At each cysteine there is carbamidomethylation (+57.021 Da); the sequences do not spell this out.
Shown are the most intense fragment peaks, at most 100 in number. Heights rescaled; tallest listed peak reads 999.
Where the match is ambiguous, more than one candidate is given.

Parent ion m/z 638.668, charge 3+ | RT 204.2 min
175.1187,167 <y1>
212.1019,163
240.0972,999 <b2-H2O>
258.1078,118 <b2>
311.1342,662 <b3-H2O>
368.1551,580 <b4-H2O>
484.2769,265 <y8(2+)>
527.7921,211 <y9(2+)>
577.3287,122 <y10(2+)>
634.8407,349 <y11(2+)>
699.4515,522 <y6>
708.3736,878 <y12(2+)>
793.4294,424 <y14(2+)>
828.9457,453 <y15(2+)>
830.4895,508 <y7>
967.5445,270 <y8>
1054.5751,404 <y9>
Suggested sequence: EQAGLFDVSHMGQIILR (99%)
Modifications: none
Elemental formula: C84H136N24O25S
Theoretical neutral mass: 1912.9829 Da
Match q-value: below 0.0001

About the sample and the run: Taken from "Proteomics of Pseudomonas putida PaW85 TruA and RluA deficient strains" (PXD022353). The sample material stems from Pseudomonas putida KT2440. Sample conditions: strain: PaW85 (KT2440 isogenic); material: whole cells; genotype: truA deletion; medium: M9 glucose + casamino acids; time: mid-log phase. Digestion was done with trypsin. MS used: LTQ Orbitrap XL.